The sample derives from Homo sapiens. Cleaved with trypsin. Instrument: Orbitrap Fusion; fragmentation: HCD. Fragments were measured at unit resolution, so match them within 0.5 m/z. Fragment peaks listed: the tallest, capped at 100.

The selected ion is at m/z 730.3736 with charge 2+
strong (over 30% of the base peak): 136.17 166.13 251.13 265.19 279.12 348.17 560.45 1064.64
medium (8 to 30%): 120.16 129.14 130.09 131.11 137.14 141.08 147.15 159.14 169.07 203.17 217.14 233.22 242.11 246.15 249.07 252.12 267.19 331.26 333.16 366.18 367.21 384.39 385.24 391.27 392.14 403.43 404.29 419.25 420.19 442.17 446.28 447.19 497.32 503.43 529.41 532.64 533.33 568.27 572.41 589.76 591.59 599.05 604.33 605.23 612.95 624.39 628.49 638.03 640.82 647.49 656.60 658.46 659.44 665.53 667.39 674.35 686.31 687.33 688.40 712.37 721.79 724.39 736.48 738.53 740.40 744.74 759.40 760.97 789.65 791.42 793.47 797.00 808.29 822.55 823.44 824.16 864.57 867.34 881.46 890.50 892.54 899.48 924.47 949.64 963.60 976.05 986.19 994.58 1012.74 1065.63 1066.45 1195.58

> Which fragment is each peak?
y1 at 166.13, y2 at 265.19, b3 at 384.39, b4 at 497.32, y5 at 568.27, b6-H2O at 647.49, b6 at 665.53, y6 at 667.39, y7 at 724.39, b7 at 736.48, b8 at 793.47, b9 at 892.54, b10 at 949.64, y10 at 963.60, b11 at 1064.64, b11 13C at 1065.63

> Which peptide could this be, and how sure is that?
LNRLPAAGVGDMVM[Oxidation], probability 99%

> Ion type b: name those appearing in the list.
b3, b4, b6, b7, b8, b9, b10 and b11.